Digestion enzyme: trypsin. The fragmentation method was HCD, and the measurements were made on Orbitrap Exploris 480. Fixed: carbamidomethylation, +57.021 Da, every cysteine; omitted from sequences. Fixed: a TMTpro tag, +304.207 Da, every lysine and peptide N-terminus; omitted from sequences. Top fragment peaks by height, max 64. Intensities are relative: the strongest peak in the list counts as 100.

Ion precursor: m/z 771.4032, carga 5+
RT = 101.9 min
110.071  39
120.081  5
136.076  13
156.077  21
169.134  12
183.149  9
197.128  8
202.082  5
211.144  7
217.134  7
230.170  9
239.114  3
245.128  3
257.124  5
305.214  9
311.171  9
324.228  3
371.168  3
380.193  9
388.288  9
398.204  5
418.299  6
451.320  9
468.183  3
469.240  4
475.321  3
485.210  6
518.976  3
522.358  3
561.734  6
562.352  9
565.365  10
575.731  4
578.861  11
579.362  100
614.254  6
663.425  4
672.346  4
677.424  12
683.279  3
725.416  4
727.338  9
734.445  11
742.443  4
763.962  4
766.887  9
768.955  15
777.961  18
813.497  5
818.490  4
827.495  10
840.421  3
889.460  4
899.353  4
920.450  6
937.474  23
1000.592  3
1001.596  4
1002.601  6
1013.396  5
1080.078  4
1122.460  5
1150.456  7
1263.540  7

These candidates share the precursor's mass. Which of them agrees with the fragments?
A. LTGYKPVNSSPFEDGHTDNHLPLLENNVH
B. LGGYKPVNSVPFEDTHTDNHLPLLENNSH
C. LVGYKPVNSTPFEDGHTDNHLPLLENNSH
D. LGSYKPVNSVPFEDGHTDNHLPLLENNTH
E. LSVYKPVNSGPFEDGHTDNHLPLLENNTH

D, namely LGSYKPVNSVPFEDGHTDNHLPLLENNTH. A count of matched b and y ions gives 2 for A, 3 for B, 2 for C, 19 for D and 12 for E.

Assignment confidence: 0.99
Fragment assignments: imm H 110.071; imm F 120.081; imm Y 136.076; y1 156.077; int PV-CO 169.134; int LP-CO 183.149; int PV 197.128; int NS 202.082; int LP 211.144; int PF-CO 217.134; y2-H2O 239.114; int PF 245.128; y2 257.124; whole tag 305.214; int PVN 311.171; int LPL 324.228; y3 371.168; int PVNS 398.204; b1 418.299; y4-NH3 468.183; y8^2 469.240; b2 475.321; y4 485.210; b3 562.352; b5^2 579.362; y5 614.254; b7^2 677.424; int PFEDGH 683.279; b4 725.416; y6 727.338; b8^2 734.445; b9-H2O^2 768.955; b9^2 777.961; b10-H2O^2 818.490; b10^2 827.495; y7 840.421; b19^3 889.460; y8-NH3 920.450; y8 937.474